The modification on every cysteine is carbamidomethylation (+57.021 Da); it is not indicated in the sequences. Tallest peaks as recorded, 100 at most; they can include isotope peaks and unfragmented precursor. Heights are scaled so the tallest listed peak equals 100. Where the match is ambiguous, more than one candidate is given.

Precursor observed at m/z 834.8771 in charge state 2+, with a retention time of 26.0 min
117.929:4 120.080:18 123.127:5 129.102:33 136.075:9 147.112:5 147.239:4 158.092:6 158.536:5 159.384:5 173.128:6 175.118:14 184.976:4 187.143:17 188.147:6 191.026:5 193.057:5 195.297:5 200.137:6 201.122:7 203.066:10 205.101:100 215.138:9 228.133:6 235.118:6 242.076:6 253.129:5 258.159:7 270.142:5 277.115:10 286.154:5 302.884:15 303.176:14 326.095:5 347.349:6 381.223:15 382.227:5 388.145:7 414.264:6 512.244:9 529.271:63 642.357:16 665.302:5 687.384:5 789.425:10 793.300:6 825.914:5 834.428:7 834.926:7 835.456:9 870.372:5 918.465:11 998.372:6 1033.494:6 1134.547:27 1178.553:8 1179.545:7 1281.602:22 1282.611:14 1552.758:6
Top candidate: DSGQFTDEFLPEQR
ID confidence: 99%
Formula: C72H105N19O27
Theoretical neutral mass: 1667.7427 Da
Error: -1.8 ppm
Bond coverage: 10 of 13
Observed mass: 1667.740 Da
Order not fixed by the main ion series: D1-S2, G3-Q4, P11-E12
Peaks accounted for:
Imm-F	120.08
y1-NH3	158.09
y1	175.12
b2	203.07
b3-H2O	242.08
y2-NH3	286.15
y2	303.18
b4	388.15
y4-NH3	512.24
y4	529.27
y5	642.36
y6	789.43
y7	918.47
y8	1033.49
y9	1134.55
y10	1281.60
y10 isotope	1282.61

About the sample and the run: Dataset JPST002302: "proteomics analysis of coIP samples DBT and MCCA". The sample derives from Mus musculus. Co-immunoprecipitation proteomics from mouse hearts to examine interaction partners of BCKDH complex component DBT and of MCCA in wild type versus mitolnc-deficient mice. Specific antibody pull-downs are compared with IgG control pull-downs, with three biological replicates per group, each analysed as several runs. Sample details: genotype: wild type; treatment: anti-DBT antibody pull-down. enzyme=trypsin. Fragmentation: HCD; instrument: Q Exactive.